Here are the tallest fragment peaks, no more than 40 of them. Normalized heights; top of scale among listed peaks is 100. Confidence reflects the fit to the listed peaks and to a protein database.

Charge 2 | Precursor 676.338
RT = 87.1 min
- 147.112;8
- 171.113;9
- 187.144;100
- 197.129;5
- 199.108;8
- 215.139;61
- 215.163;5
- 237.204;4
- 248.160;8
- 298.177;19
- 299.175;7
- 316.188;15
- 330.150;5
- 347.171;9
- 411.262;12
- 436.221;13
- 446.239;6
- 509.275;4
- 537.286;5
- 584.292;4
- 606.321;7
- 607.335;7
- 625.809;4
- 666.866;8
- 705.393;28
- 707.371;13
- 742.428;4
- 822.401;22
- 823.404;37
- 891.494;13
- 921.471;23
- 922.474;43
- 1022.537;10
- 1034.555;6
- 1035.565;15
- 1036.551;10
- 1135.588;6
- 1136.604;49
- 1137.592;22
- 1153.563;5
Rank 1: TPMMSVPVFNTK [99%]
Modified residues: none
Molecular formula: C60H98N14O17S2
Cleavages seen: 8 of 11
Observed mass: 1350.661 Da
Order taken from the database: S5-V6, P7-V8, F9-N10
Matched peaks:
- 147.112;8 [y1]
- 171.113;9 [a2]
- 187.144;100 [?]
- 197.129;5 [?]
- 199.108;8 [b2]
- 215.139;61 [?]
- 215.163;5 [?]
- 237.204;4 [?]
- 248.160;8 [y2]
- 298.177;19 [?]
- 299.175;7 [?]
- 316.188;15 [?]
- 330.150;5 [b3]
- 347.171;9 [?]
- 411.262;12 [?]
- 436.221;13 [?]
- 446.239;6 [?]
- 509.275;4 [y4]
- 537.286;5 [?]
- 584.292;4 [?]
- 606.321;7 [?]
- 607.335;7 [?]
- 625.809;4 [y11(2+)]
- 666.866;8 [?]
- 705.393;28 [y6]
- 707.371;13 [?]
- 742.428;4 [?]
- 822.401;22 [?]
- 823.404;37 [?]
- 891.494;13 [y8]
- 921.471;23 [?]
- 922.474;43 [?]
- 1022.537;10 [y9]
- 1034.555;6 [?]
- 1035.565;15 [?]
- 1036.551;10 [?]
- 1135.588;6 [?]
- 1136.604;49 [?]
- 1137.592;22 [?]
- 1153.563;5 [y10]
Probably co-isolated: TLTIVDTGIGMTK, charge 2, m/z 675.37; its peaks: b2 215.139, b3 316.188, y4 436.221, y7 707.371, y8 822.401, y9 921.471, y10 1034.555

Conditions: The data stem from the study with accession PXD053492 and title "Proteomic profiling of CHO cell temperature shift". The sample analysed here came from Cricetulus griseus. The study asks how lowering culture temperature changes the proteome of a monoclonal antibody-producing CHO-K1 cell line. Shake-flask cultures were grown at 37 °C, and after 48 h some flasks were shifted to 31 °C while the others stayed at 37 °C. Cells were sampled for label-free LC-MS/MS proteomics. Experimental condition: strain: CHO-K1 (monoclonal antibody producing); material: cells; medium: SFM-II; treatment: 37 °C (no shift). Proteins were digested with trypsin. Acquired on Orbitrap Eclipse with HCD.